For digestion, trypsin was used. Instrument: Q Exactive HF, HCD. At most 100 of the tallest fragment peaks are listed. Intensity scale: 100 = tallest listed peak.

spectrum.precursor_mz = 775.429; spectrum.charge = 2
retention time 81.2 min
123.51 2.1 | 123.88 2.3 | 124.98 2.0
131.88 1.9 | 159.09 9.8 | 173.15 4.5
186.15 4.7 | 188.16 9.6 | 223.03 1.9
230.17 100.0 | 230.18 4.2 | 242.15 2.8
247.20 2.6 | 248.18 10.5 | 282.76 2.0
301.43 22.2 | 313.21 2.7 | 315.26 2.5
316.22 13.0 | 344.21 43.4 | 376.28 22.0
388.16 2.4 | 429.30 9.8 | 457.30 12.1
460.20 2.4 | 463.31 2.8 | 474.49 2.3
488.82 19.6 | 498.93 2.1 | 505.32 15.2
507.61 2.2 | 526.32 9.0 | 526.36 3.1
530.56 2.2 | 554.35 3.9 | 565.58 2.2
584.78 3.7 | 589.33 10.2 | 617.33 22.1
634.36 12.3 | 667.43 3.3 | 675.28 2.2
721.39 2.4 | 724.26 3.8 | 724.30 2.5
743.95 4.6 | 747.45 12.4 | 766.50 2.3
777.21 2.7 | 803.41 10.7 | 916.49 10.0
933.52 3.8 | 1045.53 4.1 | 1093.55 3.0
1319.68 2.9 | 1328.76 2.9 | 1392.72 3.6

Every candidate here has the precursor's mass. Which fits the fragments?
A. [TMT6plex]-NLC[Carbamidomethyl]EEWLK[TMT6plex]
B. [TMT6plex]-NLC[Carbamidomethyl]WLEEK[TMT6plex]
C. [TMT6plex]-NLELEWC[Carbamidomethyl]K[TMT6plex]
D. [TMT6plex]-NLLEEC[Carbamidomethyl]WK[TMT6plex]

Choose B, [TMT6plex]-NLC[Carbamidomethyl]WLEEK[TMT6plex]. In terms of matched b and y ions, the counts are 6 for A, 12 for B, 4 for C and 4 for D.

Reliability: very high
Peak assignments: 159.09 -> immonium W | 230.17 -> tag ion | 316.22 -> a1+ | 344.21 -> b1+ | 376.28 -> y1+ | 429.30 -> a2+ | 457.30 -> b2+ | 460.20 -> int. LC[Carbamidomethyl]W | 505.32 -> y2+ | 589.33 -> a3+ | 617.33 -> b3+ | 634.36 -> y3+ | 747.45 -> y4+ | 803.41 -> b4+ | 916.49 -> b5+ | 933.52 -> y5+ | 1045.53 -> b6+ | 1093.55 -> y6+